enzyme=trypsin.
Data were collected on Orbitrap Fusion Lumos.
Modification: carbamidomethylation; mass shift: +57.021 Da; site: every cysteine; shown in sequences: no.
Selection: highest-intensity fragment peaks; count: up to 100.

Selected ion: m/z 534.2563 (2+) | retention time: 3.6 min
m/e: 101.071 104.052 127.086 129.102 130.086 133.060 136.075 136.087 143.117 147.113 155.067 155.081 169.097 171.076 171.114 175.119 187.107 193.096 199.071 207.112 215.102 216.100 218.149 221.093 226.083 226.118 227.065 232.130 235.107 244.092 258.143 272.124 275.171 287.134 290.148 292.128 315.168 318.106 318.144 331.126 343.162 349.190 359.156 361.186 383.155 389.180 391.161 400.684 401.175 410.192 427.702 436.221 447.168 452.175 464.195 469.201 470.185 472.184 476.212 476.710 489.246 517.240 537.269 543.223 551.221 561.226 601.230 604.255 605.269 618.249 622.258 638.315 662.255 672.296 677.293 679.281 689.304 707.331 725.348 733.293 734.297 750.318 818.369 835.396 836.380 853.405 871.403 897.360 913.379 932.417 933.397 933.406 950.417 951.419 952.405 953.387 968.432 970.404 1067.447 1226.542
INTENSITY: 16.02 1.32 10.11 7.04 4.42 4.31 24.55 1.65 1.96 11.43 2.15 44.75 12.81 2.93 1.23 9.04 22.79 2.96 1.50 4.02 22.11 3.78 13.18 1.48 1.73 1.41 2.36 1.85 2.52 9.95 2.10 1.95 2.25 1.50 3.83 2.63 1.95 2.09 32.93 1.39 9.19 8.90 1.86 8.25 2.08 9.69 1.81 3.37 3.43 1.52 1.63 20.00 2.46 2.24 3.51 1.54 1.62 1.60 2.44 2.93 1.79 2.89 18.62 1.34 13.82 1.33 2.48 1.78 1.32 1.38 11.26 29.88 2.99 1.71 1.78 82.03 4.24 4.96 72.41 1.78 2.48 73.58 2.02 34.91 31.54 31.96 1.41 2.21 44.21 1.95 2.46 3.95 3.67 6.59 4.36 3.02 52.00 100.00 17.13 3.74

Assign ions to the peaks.
147.113 (y(1) +K); 218.149 (y(2) +A); 349.190 (y(3) +M); 436.221 (y(4) +S); 537.269 (y(5) +T); 638.315 (y(6) +T); 725.348 (y(7) +S); 853.405 (y(8) +Q); 968.432 (y(9) +D); 215.102 (b(2) +VD); 343.162 (b(3) +Q); 129.102 (y(1)-H2O); 130.086 (y(1)-NH3); 707.331 (y(7)-H2O); 835.396 (y(8)-H2O); 836.380 (y(8)-NH3); 950.417 (y(9)-H2O); 187.107 (a(2)); 315.168 (a(3)); 331.126 (internal DQS); 391.161 (internal TSMA); 101.071 (imm Q); 104.052 (imm M)

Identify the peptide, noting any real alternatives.
* VDQSTTSMAK 0.99